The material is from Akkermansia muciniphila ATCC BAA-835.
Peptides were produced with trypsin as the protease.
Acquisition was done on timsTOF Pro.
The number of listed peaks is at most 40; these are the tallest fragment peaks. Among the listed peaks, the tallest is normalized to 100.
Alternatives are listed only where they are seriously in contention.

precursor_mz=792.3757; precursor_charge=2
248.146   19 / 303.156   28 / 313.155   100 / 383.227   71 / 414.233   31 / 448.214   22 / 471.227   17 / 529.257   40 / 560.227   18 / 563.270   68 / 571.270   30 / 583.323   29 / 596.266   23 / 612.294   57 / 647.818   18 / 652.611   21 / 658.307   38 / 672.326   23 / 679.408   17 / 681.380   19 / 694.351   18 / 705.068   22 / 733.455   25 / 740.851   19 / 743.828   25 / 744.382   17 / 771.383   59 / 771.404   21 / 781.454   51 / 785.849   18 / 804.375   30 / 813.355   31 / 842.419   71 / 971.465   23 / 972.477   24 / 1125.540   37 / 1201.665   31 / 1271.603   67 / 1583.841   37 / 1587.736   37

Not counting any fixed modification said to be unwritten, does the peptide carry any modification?
No reportable modification.

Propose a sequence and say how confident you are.
1. AAVTADEIAETAQFF	90%

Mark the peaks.
| m/z | ion |
|---|---|
| 313.155 | y2 |
| 414.233 | b5 |
| 529.257 | b6 |
| 658.307 | b7 |
| 771.383 | b8 |
| 842.419 | b9 |
| 971.465 | b10 |
| 1271.603 | b13 |
| 596.266 | y5-NH3 |
| 1125.540 | b12-H2O |
| 448.214 | internal-TAQF |
| 972.477 | b10 13C |